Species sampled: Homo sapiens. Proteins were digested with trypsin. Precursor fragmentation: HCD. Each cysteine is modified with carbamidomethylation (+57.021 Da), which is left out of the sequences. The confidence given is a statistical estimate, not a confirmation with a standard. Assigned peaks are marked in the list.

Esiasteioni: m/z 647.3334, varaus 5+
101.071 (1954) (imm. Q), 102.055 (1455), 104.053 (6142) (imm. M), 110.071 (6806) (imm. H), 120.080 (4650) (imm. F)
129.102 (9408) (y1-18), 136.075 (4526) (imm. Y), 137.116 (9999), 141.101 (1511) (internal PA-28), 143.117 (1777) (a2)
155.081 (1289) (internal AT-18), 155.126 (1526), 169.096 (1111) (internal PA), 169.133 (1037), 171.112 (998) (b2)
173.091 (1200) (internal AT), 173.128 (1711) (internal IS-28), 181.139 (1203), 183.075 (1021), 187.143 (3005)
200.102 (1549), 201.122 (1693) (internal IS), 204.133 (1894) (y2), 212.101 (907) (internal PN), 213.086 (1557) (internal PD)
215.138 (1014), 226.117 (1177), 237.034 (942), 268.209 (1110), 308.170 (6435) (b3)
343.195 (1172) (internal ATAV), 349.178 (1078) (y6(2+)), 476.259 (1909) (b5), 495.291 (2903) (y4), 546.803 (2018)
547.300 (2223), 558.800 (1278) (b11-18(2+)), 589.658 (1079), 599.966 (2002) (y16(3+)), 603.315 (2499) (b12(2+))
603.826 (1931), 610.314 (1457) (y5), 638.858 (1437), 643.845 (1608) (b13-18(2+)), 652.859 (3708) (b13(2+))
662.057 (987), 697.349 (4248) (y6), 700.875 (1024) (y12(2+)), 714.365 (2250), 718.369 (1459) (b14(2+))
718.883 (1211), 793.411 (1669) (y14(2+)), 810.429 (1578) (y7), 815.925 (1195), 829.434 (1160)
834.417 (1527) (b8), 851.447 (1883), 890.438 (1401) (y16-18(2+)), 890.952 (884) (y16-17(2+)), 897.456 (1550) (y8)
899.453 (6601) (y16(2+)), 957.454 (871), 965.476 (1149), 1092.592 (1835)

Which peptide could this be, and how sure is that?
IGHPAPNFKATAVMPDGQFKDISLSDYKGK
Conf.: 99%

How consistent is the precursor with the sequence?
With a calculated m/z of 647.3350, the error comes to -2.5 ppm.

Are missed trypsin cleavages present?
No cut occurred after K9, K20 and K28, so the count is 3.